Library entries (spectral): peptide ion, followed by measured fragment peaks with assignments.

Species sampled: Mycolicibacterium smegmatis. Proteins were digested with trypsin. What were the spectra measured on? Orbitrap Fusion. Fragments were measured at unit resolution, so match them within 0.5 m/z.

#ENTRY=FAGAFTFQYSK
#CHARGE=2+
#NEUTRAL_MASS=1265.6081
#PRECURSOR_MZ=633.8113
m/z	intensità	assegnazione
120.22	551
129.07	277	y1-H2O
130.09	237
136.10	776	Y immonium
143.15	151
147.11	290	y1
155.05	156
159.07	235
173.16	597
175.10	374
183.13	151
185.12	247
186.18	155
187.19	265
191.12	921	a2
193.05	912
201.12	232	b2-H2O
218.18	166
219.08	481	b2
221.11	661
227.02	230
231.19	238
233.14	164
234.17	162	y2
235.06	184
249.09	146
276.17	615	b3
290.13	378
302.14	171
308.13	344
319.12	172	a4
347.17	196	b4
359.09	156
377.11	189
380.73	305
397.23	171	y3
416.43	169
430.11	146
506.37	193
507.38	153
508.34	318
525.17	175	y4
530.16	252
541.12	215
595.43	157
606.39	147
612.34	149
654.00	189
672.29	277	y5
675.43	204
683.33	219
731.27	156
748.47	149
773.37	435	y6
774.39	154	y6+i
789.38	209
790.37	160
846.46	999
847.40	322
920.39	298	y7
959.56	387
1046.32	316
1047.50	168
1048.60	387	y9
Probability correct: 99%